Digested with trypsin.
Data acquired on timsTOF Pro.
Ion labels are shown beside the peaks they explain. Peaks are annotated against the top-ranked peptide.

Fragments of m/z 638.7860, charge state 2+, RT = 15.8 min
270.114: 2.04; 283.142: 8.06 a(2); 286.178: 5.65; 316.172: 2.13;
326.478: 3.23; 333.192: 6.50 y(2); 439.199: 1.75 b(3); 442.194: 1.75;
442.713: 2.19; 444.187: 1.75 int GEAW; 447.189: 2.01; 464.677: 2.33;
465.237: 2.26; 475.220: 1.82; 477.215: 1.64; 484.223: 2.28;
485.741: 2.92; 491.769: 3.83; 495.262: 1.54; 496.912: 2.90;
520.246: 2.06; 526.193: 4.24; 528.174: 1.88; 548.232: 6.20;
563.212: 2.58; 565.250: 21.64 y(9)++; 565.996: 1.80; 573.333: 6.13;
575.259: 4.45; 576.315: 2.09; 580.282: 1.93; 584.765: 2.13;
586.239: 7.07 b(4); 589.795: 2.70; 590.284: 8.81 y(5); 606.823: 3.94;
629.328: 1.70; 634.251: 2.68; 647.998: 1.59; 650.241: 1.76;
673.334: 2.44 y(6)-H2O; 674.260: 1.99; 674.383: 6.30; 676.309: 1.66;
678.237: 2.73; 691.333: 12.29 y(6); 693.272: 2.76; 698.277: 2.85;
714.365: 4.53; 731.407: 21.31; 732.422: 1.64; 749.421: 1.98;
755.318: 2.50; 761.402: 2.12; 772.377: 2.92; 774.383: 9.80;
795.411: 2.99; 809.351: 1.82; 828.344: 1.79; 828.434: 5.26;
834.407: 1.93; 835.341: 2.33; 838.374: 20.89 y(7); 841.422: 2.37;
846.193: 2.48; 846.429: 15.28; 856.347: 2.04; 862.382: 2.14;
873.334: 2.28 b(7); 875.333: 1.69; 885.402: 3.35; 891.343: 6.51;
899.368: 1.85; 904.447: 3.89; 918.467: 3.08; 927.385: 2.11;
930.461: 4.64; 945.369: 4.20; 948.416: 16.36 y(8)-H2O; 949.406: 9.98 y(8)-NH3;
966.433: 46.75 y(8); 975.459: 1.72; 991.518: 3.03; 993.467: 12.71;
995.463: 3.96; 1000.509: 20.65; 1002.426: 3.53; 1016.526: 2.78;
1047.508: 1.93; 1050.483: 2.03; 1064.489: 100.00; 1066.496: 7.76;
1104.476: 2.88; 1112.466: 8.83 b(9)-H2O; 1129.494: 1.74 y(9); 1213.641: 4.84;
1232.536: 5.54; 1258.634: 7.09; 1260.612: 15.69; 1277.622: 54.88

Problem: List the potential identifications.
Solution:
* FYQM(+15.99)TGEAWK (99%)

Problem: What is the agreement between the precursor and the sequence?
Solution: The error is -1.5 ppm, given a calculated m/z of 638.7870.

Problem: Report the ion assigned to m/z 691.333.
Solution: m/z 691.333: y(6), the last 6 residues (TGEAWK), charge 1+.

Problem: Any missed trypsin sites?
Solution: Count: 0.

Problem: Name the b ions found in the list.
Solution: b3, b4 and b7.